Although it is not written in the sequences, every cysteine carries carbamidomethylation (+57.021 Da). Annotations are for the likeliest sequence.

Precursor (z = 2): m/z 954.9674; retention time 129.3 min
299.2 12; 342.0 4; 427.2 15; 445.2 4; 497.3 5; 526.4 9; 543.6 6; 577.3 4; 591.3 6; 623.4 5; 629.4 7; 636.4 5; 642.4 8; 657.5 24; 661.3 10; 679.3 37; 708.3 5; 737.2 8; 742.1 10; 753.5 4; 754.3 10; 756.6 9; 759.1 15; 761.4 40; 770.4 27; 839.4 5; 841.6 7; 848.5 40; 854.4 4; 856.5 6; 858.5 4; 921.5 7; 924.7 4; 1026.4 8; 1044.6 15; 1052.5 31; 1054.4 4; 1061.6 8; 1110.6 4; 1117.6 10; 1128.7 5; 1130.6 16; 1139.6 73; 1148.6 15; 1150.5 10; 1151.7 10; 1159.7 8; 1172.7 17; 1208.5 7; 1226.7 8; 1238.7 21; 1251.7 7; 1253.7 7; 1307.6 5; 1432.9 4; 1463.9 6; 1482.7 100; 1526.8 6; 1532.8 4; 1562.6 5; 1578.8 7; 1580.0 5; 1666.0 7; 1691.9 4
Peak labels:
577.3  y5
761.4  y7 +PS
848.5  y8 +S
1052.5  y10 +GF
1139.6  y11 +S
1238.7  y12 +V
1482.7  y14 +PF
742.1  y14(2+)
841.6  y16(2+) +AQ
299.2  b3 +LNA
427.2  b4 +Q
770.4  b7 +PFV
1061.6  b10 +SGF
1148.6  b11 +S
753.5  b7-NH3
839.4  b8-H2O
1044.6  b10-NH3
1130.6  b11-H2O
Proposed peptides: {"LNAQPFVSGFSPSSEDAR": 0.99}
Modified residues: none | Elemental formula: C83H125N23O29 | Monoisotopic mass: 1907.9014 Da | Mass error: +9.9 ppm | Explained intensity: 55% | Precursor neutral mass: 1907.920 Da | Residues whose order the peaks leave open: L1-N2, P5-F6, G9-F10, P12-S13, S14-R18

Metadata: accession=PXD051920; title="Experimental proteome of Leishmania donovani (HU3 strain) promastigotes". Species sampled: Leishmania donovani. The sample: strain: HU3; material: promastigote cells; time: mid-logarithmic growth phase; medium: RPMI with 10% fetal bovine serum and hemin. Cleavage enzyme: trypsin. Run on LTQ Orbitrap Velos. Expect fragment mass errors of up to 0.5 m/z.